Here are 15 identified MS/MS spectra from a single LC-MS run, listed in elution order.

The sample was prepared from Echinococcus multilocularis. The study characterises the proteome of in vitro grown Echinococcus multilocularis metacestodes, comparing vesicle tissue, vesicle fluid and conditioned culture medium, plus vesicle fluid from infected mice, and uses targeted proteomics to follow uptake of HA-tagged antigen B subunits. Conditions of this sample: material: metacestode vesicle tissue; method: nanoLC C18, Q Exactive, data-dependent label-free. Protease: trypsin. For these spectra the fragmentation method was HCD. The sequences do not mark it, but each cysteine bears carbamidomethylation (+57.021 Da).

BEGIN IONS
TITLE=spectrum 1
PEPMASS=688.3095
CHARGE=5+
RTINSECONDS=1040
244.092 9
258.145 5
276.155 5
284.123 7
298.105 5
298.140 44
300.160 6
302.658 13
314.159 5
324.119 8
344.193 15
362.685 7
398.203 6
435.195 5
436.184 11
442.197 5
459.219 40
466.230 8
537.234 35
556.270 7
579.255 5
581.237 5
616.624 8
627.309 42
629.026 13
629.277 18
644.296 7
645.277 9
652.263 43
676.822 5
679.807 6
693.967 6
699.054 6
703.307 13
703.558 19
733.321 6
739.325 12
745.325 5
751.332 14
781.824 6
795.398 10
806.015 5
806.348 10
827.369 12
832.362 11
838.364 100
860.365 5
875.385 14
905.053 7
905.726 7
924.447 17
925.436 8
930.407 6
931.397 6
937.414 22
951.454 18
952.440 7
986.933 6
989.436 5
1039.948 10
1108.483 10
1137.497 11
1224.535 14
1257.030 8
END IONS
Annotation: y2 = 276.155, y3 = 436.184, y4 = 537.234, y5 = 652.263, y6 = 751.332, y7 = 838.364, y8 = 951.454, y10 = 1137.497, y11 = 1224.535, y12++ = 676.822, y15++ = 827.369, y20++ = 1039.948, y21++ = 1108.483, y21+++ = 739.325, y23+++ = 806.015, y24++ = 1257.030, y26+++ = 905.053, y27+++ = 937.414, b3 = 344.193, b4 = 459.219, b5 = 556.270, b6 = 627.309, b6++ = 314.159, b7++ = 362.685, b8 = 795.398, b8++ = 398.203, b9 = 924.447, y2-H2O = 258.145, y6-H2O = 733.321, y17-H2O++ = 930.407, b4-NH3 = 442.197, internal QD = 244.092, internal DPA = 284.123, internal PAE = 298.140, internal PAEH = 435.195, internal PAPAE = 466.230, internal PAEHGS = 579.255, y23+++ isotope = 806.348
Possible peptides:
1. SKQDPAPAEPAEHGSGSHGEDKSGELSVDTCEK selected as M+1: 99%

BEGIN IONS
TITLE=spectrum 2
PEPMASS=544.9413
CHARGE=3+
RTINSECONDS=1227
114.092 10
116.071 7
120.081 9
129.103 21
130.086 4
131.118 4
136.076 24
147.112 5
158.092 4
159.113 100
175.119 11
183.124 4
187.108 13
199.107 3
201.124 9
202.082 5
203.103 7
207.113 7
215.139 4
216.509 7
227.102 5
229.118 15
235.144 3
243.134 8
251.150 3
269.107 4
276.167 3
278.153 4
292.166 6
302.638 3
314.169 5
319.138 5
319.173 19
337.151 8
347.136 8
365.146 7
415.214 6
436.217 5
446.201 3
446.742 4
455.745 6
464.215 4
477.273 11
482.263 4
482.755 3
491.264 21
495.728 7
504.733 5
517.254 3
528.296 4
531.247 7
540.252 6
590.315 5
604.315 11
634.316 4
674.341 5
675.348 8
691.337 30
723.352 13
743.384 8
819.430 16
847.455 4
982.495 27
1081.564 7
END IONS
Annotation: y1 = 175.119, y3 = 319.173, y6 = 634.316, y7 = 691.337, y8 = 819.430, y9 = 982.495, y10 = 1081.564, y14++ = 723.352, b2 = 187.108, y1-NH3 = 158.092, a2 = 159.113, internal TV = 201.124, internal GGS = 202.082, internal YK = 292.166, internal GGSY = 365.146, immonium Y = 136.076
Possible peptides:
1. SVGGSYVYKGTVDSGR selected as M+1: 99%

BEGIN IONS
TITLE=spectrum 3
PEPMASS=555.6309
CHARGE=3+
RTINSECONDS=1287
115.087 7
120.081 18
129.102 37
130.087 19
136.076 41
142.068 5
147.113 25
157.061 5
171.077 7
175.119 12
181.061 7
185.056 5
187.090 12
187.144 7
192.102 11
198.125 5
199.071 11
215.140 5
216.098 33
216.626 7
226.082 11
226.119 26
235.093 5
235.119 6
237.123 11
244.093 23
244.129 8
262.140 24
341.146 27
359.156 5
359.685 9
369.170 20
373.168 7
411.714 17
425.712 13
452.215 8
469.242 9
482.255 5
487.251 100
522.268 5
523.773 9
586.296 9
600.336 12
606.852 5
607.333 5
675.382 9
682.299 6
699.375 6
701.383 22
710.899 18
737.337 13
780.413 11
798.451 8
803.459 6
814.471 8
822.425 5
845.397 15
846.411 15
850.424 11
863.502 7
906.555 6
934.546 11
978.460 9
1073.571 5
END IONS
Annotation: y1 = 147.113, y2 = 262.140, y4 = 487.251, y4++ = 244.129, y5 = 600.336, y6 = 701.383, y7 = 814.471, y10++ = 606.852, y11++ = 675.382, y12++ = 710.899, b2 = 244.093, b6 = 737.337, b6++ = 369.170, b7 = 850.424, b7++ = 425.712, b8++ = 482.255, y1-H2O = 129.102, y1-NH3 = 130.087, y3-NH3 = 373.168, y3-NH3++ = 187.090, y4-H2O = 469.242, b2-H2O = 226.082, b9-H2O++ = 523.773, a2 = 216.098, a7 = 822.425, internal IT-CO = 187.144, internal PQ-CO = 198.125, internal IT = 215.140, internal PQ = 226.119, internal PQD = 341.146
Possible peptides:
1. NEAHREIITLPQDK selected as M+1: 99%

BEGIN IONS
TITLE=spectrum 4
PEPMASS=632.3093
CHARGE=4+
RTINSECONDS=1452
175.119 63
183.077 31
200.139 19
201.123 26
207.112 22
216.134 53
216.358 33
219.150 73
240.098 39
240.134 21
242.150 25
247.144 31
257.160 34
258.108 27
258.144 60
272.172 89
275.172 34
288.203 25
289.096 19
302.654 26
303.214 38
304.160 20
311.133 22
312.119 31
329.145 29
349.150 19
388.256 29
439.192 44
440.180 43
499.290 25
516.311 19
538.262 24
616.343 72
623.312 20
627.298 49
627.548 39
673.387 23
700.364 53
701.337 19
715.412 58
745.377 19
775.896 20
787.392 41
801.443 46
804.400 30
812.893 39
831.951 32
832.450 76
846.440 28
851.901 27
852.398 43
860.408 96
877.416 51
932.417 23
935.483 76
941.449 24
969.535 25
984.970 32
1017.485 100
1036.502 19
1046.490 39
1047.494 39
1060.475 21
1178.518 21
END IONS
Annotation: y2 = 275.172, y3 = 388.256, y4 = 516.311, y6 = 804.400, y13++ = 812.893, y14++ = 877.416, y15++ = 941.449, y16++ = 984.970, b3 = 329.145, b10 = 1178.518, y2-H2O = 257.160, y2-NH3 = 258.144, y4-NH3 = 499.290, y6-NH3 = 787.392, b2-NH3 = 183.077, b3-H2O = 311.133, b3-NH3 = 312.119, b4-H2O = 439.192, b4-NH3 = 440.180, b5-H2O = 538.262, b9-NH3 = 1046.490, b15-H2O++ = 851.901, b15-NH3++ = 852.398, b16-NH3++ = 932.417, b18-NH3++ = 1060.475, parent-H2O++++ = 627.298, parent-NH3++++ = 627.548, b9-NH3 isotope = 1047.494
Possible peptides:
1. QAEQVSKEYDRVSAECQQLQK selected as M+2: 99%

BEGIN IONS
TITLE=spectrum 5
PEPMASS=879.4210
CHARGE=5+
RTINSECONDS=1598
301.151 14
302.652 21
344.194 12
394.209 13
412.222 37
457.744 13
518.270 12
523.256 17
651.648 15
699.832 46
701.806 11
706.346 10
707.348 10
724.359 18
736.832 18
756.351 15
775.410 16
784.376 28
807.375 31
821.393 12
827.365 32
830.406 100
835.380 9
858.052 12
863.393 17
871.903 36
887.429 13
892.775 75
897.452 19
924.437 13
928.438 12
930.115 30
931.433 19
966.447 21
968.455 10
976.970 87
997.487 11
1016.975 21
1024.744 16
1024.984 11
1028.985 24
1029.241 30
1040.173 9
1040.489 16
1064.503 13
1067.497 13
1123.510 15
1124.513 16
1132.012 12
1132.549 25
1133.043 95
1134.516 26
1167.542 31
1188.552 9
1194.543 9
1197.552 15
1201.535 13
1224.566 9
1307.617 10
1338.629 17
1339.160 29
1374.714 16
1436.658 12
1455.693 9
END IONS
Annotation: y8++ = 457.744, y12++ = 699.832, y14++ = 807.375, y15++ = 871.903, y16++ = 928.438, y17++ = 976.970, y17+++ = 651.648, y20++ = 1133.043, y21++ = 1197.552, y24++ = 1338.629, y24+++ = 892.775, y28+++ = 1040.173, b11 = 1201.535, b14++ = 736.832, y8-NH3 = 897.452, y15-NH3++ = 863.393, y17-NH3++ = 968.455, y20-NH3++ = 1124.513, y21-H2O++ = 1188.552, b15-H2O++ = 784.376
Possible peptides:
1. FMGSQGIHSQQAEAIEPGKEPSQPIETNPEEEQGSRPVDR selected as M+3: 90%

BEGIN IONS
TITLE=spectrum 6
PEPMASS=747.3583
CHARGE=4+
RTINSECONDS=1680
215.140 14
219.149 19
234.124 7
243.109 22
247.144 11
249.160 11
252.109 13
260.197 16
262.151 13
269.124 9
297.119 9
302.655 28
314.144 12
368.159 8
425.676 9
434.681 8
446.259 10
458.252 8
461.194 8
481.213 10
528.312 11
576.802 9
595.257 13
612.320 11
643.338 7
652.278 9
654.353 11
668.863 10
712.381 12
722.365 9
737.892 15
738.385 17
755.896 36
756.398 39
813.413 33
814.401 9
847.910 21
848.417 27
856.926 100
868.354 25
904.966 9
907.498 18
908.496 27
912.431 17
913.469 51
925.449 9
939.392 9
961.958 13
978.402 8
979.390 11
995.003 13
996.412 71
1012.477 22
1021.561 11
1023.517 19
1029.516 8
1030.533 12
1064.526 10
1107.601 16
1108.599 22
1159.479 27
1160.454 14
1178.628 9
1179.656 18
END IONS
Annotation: y3 = 458.252, y10++ = 576.802, y11++ = 612.320, y12++ = 668.863, y13++ = 712.381, y14++ = 755.896, y15++ = 813.413, y16++ = 856.926, y17++ = 913.469, y18++ = 995.003, y19++ = 1023.517, b2 = 252.109, b5 = 481.213, b6 = 595.257, b7 = 652.278, b9 = 868.354, b9++ = 434.681, b10 = 939.392, b11 = 996.412, b12 = 1159.479, y9-NH3 = 1064.526, y16-NH3++ = 848.417, b8-H2O++ = 368.159, b9-H2O++ = 425.676, b10-H2O++ = 461.194, b11-H2O = 978.402, b11-NH3 = 979.390, internal ANG = 243.109, y14++ isotope = 756.398
Possible peptides:
1. HNASANGTDAGYLSDSSLAAHTASARPWR selected as M+2: 99%

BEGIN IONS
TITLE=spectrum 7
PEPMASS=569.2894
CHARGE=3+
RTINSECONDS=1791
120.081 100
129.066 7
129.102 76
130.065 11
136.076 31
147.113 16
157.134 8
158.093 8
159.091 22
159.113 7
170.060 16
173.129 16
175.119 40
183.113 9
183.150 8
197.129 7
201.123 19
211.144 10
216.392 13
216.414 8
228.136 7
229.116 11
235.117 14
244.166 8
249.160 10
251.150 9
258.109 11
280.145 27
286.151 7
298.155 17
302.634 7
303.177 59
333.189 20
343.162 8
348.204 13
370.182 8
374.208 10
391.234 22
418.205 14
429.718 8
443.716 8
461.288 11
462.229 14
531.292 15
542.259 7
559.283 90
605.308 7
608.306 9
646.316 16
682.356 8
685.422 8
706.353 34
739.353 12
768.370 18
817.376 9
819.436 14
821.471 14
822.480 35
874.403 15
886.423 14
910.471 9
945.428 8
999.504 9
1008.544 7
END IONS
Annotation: y1 = 175.119, y3 = 333.189, y4 = 462.229, y5 = 559.283, y5++ = 280.145, y6 = 706.353, y7 = 819.436, b6 = 739.353, b6++ = 370.182, b7 = 886.423, b7++ = 443.716, b8 = 999.504, y1-NH3 = 158.093, y5-NH3 = 542.259, immonium F = 120.081
Possible peptides:
1. KEHVNMFIFPEGTR selected as M+1: 99%

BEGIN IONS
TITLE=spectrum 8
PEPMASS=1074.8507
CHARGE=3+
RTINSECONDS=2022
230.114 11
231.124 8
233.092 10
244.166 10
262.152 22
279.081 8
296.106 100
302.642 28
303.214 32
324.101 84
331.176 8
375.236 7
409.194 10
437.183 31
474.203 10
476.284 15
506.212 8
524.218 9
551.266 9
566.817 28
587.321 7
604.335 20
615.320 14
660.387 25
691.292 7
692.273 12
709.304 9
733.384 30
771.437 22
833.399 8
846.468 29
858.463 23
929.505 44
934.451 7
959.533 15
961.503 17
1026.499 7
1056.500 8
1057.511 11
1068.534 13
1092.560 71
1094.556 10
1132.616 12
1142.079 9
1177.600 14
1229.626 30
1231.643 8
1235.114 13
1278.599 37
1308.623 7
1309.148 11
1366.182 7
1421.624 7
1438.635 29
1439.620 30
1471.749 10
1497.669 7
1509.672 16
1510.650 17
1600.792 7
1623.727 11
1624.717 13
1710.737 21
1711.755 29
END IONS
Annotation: y2 = 303.214, y6 = 771.437, y7 = 858.463, y8 = 929.505, y9 = 1092.560, y10 = 1229.626, y10++ = 615.320, y12 = 1471.749, y13 = 1600.792, y18++ = 1068.534, y19++ = 1142.079, y20++ = 1177.600, y21++ = 1235.114, y22++ = 1308.623, b3 = 230.114, b5-H2O = 474.203, b19-H2O++ = 1056.500
Possible peptides:
1. AGTFDNFDAFGHELVENKHYASPEIEKR selected as M+1: 98%

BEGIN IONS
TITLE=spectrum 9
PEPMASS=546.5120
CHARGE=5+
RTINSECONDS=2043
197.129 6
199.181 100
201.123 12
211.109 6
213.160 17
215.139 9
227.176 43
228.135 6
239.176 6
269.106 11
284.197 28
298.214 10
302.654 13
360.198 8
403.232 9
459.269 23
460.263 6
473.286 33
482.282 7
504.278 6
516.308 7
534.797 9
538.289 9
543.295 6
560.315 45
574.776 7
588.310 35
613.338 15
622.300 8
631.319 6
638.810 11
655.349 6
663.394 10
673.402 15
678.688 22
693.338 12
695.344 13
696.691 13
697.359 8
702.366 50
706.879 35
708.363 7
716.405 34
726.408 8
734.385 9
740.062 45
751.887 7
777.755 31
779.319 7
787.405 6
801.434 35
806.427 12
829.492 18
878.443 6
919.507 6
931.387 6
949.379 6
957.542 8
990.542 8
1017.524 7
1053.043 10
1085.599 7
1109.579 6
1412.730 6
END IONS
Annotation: y3 = 360.198, y4 = 473.286, y5 = 588.310, y6 = 716.405, y7 = 829.492, y8 = 957.542, y9 = 1085.599, y12 = 1412.730, y12++ = 706.879, y17++ = 1017.524, y17+++ = 678.688, y18++ = 1053.043, y18+++ = 702.366, y19++ = 1109.579, y19+++ = 740.062, y20+++ = 777.755, y21+++ = 801.434, b2 = 227.176, y9-NH3++ = 534.797, a2 = 199.181, internal LV = 213.160, internal LVA = 284.197, internal ALL = 298.214
Possible peptides:
1. ILVALLAAQRHEPTEQQLKDIANR selected as M+1: 99%

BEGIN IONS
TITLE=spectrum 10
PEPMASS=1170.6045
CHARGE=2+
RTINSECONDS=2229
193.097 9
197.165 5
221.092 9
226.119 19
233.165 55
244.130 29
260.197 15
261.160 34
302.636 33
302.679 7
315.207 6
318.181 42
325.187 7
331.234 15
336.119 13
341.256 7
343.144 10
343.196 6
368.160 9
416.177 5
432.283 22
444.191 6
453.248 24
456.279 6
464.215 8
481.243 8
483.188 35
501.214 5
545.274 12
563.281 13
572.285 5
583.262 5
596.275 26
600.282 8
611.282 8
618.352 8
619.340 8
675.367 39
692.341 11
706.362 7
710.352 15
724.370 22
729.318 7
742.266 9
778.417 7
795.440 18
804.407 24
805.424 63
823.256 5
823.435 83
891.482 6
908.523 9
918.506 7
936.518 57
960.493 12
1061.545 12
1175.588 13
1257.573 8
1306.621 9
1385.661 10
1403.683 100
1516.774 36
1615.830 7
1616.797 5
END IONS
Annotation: y2 = 260.197, y3 = 331.234, y4 = 432.283, y6 = 618.352, y7 = 675.367, y8 = 804.407, y10 = 960.493, y11 = 1061.545, y12 = 1175.588, y13 = 1306.621, y14 = 1403.683, y15 = 1516.774, y16 = 1615.830, b2 = 261.160, b3 = 318.181, b4 = 481.243, b5 = 596.275, b6 = 724.370, b7 = 823.435, b8 = 936.518, y14-H2O = 1385.661, b6-H2O = 706.362, b7-H2O = 805.424, b8-H2O = 918.506, b13-NH3++ = 710.352, a2 = 233.165, a4 = 453.248, a7 = 795.440, a8 = 908.523, internal GY-CO = 193.097, internal GY = 221.092, internal DK = 244.130, internal GYD = 336.119, internal KVL = 341.256, internal PMN = 343.144, internal DKV = 343.196, internal FGY = 368.160, internal PMNT = 444.191, internal DKVL = 456.279, internal GYDK = 464.215, internal FGYD = 483.188, internal PMNTG = 501.214, internal PMNTGV = 600.282
Possible peptides:
1. LFGYDKVLPMNTGVEGGETALK selected as M+1: 99%

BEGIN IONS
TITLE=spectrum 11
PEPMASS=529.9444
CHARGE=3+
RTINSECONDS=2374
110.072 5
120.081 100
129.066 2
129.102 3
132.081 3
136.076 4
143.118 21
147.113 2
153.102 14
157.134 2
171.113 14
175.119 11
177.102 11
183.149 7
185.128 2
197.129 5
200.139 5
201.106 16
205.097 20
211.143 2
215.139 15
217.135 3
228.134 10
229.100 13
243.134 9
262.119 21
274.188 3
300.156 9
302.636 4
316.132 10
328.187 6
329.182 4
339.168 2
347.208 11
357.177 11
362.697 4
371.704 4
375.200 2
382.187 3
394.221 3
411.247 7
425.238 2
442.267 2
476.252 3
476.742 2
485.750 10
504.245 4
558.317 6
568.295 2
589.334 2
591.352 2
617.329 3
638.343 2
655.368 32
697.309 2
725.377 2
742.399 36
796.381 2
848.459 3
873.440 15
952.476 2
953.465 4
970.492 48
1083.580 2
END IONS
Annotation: y1 = 175.119, y2 = 274.188, y3 = 411.247, y4 = 558.317, y5 = 655.368, y5++ = 328.187, y6 = 742.399, y6++ = 371.704, y7 = 873.440, y8 = 970.492, y8++ = 485.750, y9 = 1083.580, b2 = 205.097, b3 = 262.119, b4 = 375.200, b5 = 504.245, b6 = 617.329, y3-NH3 = 394.221, y5-NH3 = 638.343, y6-NH3 = 725.377, y6-H2O++ = 362.697, y8-H2O = 952.476, y8-NH3 = 953.465, y8-H2O++ = 476.742, a2 = 177.102, a4 = 347.208, a5 = 476.252, a6 = 589.334, internal GI-CO = 143.118, internal GI = 171.113, internal IP-CO = 183.149, internal PM-CO = 201.106, internal IP = 211.143, internal IE-CO = 215.139, internal GGI = 228.134, internal PM = 229.100, internal IE = 243.134, internal GIE = 300.156, internal PMS = 316.132, internal GGIE = 357.177, internal PFH = 382.187, internal PMSPFH = 697.309, immonium H = 110.072, immonium F = 120.081
Possible peptides:
1. FGGIEIPMSPFHVR selected as M+1: 99%

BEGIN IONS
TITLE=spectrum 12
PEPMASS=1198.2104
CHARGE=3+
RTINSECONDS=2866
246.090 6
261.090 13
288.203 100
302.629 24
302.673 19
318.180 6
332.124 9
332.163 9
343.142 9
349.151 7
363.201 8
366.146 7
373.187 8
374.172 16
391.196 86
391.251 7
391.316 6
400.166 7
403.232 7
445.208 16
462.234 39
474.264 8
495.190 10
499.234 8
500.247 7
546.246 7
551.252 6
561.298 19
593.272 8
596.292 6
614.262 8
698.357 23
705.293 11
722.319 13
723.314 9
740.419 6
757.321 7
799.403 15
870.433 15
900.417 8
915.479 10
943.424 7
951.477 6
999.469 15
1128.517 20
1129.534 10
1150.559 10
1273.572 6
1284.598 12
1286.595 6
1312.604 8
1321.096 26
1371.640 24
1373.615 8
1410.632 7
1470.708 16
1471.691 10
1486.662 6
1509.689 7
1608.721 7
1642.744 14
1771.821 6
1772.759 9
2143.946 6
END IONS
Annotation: y2 = 288.203, y3 = 403.232, y4 = 474.264, y5 = 561.298, y6 = 698.357, y7 = 799.403, y8 = 870.433, y9 = 999.469, y9++ = 500.247, y10 = 1128.517, y12 = 1284.598, y13 = 1371.640, y14 = 1470.708, y16 = 1642.744, y17 = 1771.821, y25++ = 1321.096, b3 = 391.196, b4 = 462.234, b5 = 593.272, b6 = 722.319, y25-NH3++ = 1312.604, b3-H2O = 373.187, b3-NH3 = 374.172, b4-NH3 = 445.208, b6-NH3 = 705.293, a3 = 363.201, internal NM = 246.090, internal ME = 261.090, internal AME = 332.124, internal PNM = 343.142, internal YAM = 366.146, internal PNMG = 400.166, internal YAME = 495.190, internal PNMGV = 499.234
Possible peptides:
1. NLYAMEIDPNMGVEELEGDVSGVEEATHSADLR selected as M+2: 85%
2. NLYAMEIDPN[+0.9840]MGVEELEGDVSGVEEATHSADLR selected as M+1: 15%
Either deamidation, or the instrument picked a heavier isotope.

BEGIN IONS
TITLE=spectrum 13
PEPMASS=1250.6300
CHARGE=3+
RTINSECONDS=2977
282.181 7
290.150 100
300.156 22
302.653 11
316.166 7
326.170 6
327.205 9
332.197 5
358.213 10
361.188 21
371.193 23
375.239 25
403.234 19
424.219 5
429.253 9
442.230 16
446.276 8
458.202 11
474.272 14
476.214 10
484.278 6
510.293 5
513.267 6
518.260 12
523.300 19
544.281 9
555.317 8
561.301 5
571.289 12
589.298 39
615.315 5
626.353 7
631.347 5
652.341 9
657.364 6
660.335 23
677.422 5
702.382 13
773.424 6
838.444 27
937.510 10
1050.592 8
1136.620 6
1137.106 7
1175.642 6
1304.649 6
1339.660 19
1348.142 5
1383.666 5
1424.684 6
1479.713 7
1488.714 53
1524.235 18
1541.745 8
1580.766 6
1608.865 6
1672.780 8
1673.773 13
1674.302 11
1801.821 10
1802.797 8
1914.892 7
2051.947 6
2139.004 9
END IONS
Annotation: y4 = 523.300, y5 = 652.341, y7 = 838.444, y8 = 937.510, y9 = 1050.592, y11 = 1339.660, y13 = 1541.745, y14 = 1672.780, y15 = 1801.821, y16 = 1914.892, y17 = 2051.947, y18 = 2139.004, y23++ = 1348.142, y24++ = 1383.666, y26++ = 1488.714, y27++ = 1524.235, y28++ = 1580.766, b3 = 290.150, b4 = 403.234, b5 = 474.272, b6 = 589.298, b7 = 702.382, b8 = 773.424, y26-H2O++ = 1479.713, b6-H2O = 571.289, a4 = 375.239, a5 = 446.276, a6 = 561.301, internal LAP = 282.181, internal IAD = 300.156, internal AAIA = 327.205, internal AIAD = 371.193, y14 isotope = 1673.773
Possible peptides:
1. FAAIADLAPLASLENLSHLEMSDCELVSVEGYRK selected as M+1: 99%

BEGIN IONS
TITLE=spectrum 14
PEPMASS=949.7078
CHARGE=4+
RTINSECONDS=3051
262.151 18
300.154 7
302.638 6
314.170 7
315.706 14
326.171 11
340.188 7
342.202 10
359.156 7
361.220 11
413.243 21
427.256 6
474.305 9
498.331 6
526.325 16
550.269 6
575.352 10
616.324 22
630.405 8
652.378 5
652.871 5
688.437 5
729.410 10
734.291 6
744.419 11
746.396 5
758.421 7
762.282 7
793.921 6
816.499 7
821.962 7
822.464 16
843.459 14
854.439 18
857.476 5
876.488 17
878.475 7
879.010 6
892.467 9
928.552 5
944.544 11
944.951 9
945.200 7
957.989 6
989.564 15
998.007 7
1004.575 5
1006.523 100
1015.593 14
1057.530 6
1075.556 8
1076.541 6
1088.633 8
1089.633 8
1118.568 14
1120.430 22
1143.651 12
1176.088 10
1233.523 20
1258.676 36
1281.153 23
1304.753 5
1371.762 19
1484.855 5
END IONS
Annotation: y5 = 630.405, y5++ = 315.706, y12++ = 793.921, y13++ = 843.459, y15++ = 957.989, y16++ = 1006.523, y18++ = 1118.568, y19++ = 1176.088, y21++ = 1281.153, y21+++ = 854.439, b7 = 762.282, b11 = 1120.430, b12 = 1233.523, y14-NH3++ = 892.467, y16-NH3++ = 998.007, a7 = 734.291, parent-NH3++++ = 944.951, internal DIP = 326.171, internal GSVD = 359.156, parent-NH3++++ isotope = 945.200
Possible peptides:
1. DMGTYGHGSVDIPIDSHPNDVWWNILEDVLSRR selected as M+2: 90%

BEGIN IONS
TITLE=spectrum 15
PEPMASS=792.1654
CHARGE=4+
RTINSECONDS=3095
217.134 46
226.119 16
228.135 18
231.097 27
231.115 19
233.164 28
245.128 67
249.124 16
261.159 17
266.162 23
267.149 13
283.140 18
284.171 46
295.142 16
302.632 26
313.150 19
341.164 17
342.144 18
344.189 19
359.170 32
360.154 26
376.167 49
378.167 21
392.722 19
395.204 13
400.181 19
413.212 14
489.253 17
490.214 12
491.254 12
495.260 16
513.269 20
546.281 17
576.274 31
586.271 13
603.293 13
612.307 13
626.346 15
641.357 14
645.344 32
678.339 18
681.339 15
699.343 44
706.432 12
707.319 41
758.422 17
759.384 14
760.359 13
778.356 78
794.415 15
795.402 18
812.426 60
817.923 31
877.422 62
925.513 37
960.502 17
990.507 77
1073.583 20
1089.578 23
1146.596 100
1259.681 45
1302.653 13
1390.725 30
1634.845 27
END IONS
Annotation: y2 = 284.171, y3 = 413.212, y4 = 576.274, y5 = 707.319, y6 = 778.356, y7 = 877.422, y8 = 990.507, y9 = 1089.578, y10 = 1146.596, y11 = 1259.681, y12 = 1390.725, y13+++ = 513.269, y14 = 1634.845, y14++ = 817.923, b6 = 612.307, b7 = 699.343, b8 = 812.426, b9 = 925.513, b12 = 1302.653, y2-H2O = 266.162, y2-NH3 = 267.149, y3-H2O = 395.204, b3-NH3 = 283.140, b7-H2O = 681.339, b7-H2O++ = 341.164, b8-H2O = 794.415, b8-NH3 = 795.402, internal PF-CO = 217.134, internal LN = 228.135, internal TE = 231.097, internal IF-CO = 233.164, internal PF = 245.128, internal FT = 249.124, internal IF = 261.159, internal PTN-H2O = 295.142, internal PTN = 313.150, internal NPF = 359.170, internal FTE-H2O = 360.154, internal PFM = 376.167, internal FTE = 378.167, internal PTNS = 400.181, internal PFML = 489.253, internal NPFM = 490.214, internal PTNSII = 626.346, internal PFMLGV = 645.344
Possible peptides:
1. GNKPTNSIIFTELNPFMLGVIVAMYEHK selected as M+2: 95%